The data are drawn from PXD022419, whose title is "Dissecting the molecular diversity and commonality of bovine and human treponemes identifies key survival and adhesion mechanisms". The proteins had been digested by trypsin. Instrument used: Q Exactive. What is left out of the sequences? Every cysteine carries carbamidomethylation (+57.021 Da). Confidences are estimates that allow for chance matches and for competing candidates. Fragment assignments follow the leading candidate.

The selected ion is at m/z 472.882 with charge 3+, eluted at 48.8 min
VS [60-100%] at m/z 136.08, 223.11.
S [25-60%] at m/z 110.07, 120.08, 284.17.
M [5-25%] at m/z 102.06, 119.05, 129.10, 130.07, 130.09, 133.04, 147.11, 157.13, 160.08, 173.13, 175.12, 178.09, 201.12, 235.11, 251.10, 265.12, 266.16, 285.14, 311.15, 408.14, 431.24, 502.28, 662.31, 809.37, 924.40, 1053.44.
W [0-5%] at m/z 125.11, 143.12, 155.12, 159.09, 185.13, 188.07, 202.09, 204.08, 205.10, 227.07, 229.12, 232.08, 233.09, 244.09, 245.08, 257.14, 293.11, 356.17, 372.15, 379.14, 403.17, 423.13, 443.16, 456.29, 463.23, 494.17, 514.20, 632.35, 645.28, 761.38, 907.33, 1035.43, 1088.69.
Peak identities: {"immonium E": 102.06, "immonium H": 110.07, "immonium F": 120.08, "y1-H2O": 129.10, "y1-NH3": 130.09, "immonium C(cam)": 133.04, "immonium Y": 136.08, "y1": 147.11, "a2": 173.13, "b2": 201.12, "internal CA-CO": 204.08, "internal SY-CO": 223.11, "internal ED-H2O": 227.07, "internal CA": 232.08, "internal SY-H2O": 233.09, "internal ED": 245.08, "internal SY": 251.10, "internal FH-CO": 257.14, "internal YE-CO": 265.12, "y2-H2O": 266.16, "y2": 284.17, "internal FH": 285.14, "internal YE": 293.11, "internal AFH": 356.17, "internal FCA": 379.14, "internal YED": 408.14, "internal DFC": 423.13, "y3": 431.24, "internal DFCA": 494.17, "y4": 502.28, "y5-NH3": 645.28, "y5": 662.31, "y6": 809.37, "y7": 924.40, "y8-H2O": 1035.43}
Suggested sequence: LSYEDFCAFHK (high)
PTMs: only the fixed ones
Chemical formula: C65H89N15O19S
Calculated mass: 1415.6180 Da
Matched intensity: 83%
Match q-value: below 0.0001
From protein: Peptidase M16C associated domain-containing protein (HMPREF9195_02076, A0AA87TE74)
Residues: 200-210
Residues whose order the peaks leave open: L1-S2, Y3-E4